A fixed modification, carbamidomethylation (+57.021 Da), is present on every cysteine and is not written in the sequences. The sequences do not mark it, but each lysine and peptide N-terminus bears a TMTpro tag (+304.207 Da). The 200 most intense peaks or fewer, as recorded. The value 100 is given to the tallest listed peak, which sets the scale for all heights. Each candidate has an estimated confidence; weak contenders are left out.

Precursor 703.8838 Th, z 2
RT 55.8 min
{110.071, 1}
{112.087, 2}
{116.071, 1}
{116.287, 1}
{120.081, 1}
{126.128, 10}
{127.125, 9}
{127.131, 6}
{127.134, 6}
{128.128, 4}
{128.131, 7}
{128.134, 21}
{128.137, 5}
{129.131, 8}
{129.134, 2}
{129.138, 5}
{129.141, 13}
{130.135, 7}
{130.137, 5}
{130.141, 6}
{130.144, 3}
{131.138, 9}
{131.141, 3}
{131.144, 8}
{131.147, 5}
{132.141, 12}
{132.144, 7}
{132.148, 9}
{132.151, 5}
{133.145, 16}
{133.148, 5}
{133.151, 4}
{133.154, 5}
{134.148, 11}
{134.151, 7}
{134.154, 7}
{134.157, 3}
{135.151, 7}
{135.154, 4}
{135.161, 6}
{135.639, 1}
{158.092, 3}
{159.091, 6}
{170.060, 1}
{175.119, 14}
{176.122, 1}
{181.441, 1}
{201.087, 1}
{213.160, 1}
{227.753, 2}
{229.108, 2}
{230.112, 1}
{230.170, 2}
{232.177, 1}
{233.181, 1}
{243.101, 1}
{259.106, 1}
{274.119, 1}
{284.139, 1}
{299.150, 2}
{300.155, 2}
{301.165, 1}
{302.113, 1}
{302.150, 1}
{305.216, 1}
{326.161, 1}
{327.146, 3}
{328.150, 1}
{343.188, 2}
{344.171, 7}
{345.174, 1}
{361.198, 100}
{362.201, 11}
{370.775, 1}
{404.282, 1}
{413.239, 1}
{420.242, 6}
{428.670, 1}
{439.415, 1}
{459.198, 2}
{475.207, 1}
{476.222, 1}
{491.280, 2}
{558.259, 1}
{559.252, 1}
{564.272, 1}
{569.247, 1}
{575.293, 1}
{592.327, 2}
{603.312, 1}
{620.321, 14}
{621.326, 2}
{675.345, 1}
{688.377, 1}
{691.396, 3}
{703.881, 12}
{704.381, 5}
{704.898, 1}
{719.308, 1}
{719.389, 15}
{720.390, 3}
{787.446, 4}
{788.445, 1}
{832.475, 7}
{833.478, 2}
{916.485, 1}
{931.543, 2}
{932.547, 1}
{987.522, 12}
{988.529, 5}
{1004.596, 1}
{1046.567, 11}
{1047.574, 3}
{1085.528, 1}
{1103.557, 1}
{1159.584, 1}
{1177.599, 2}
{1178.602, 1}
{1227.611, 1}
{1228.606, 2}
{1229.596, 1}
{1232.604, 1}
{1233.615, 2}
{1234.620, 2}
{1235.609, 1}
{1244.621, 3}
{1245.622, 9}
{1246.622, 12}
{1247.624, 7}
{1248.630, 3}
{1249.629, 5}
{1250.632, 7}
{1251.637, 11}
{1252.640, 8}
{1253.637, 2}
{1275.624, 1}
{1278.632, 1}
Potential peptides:
- DAEVIVDWR | 0.99
Modified residues: only the fixed ones; Formula: C57[13C]7H100N14[15N]2O19; Backbone bonds with an ion: 8 of 8; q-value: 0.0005; Protein match: TBC1 domain family member 15 (TBC1D15, Q8TC07); Residues: 44-52; Species: Homo sapiens; Stretches of unproven order: none
Peak identities: y1 (175.119); y2 (361.198); y3 (476.222); y4 (575.293); y5 (688.377); y6 (787.446); y7 (916.485); y8 (987.522); b1 (420.242); b2 (491.280); b3 (620.321); b4 (719.389); b5 (832.475); b6 (931.543); b7 (1046.567); y1-NH3 (158.092); y2-H2O (343.188); y2-NH3 (344.171); y3-NH3 (459.198); a3 (592.327); a4 (691.396); precursor++ (703.881); internal AE (201.087); internal VI (213.160); internal DW-CO (274.119); internal AEV (300.155); internal DW (302.113); internal AEVI (413.239); Imm-R-NH3 (112.087); Imm-W (159.091); intact tag (305.216); tag reporter (126.128); tag reporter (127.125); tag reporter (127.131); tag reporter (127.134); tag reporter (128.128); tag reporter (128.131); tag reporter (128.134); tag reporter (128.137); tag reporter (129.131); tag reporter (129.134); tag reporter (129.138); tag reporter (129.141); tag reporter (130.135); tag reporter (130.137); tag reporter (130.141); tag reporter (130.144); tag reporter (131.138); tag reporter (131.141); tag reporter (131.144); tag reporter (131.147); tag reporter (132.141); tag reporter (132.144); tag reporter (132.148); tag reporter (132.151); tag reporter (133.145); tag reporter (133.148); tag reporter (133.151); tag reporter (133.154); tag reporter (134.148); tag reporter (134.151); tag reporter (134.154); tag reporter (134.157); tag reporter (135.151); tag reporter (135.154); tag reporter (135.161); y1 M+1 (176.122); y2-NH3 M+1 (345.174); y2 M+1 (362.201); b3 M+1 (621.326); precursor++ M+1 (704.381); b4 M+1 (720.390); y6 M+1 (788.445); b5 M+1 (833.478); b6 M+1 (932.547); y8 M+1 (988.529); b7 M+1 (1047.574)

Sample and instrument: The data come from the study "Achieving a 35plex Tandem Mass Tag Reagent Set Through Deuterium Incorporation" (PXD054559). The specimen is from Homo sapiens. The protein sample was treated with trypsin for digestion. These are HCD spectra.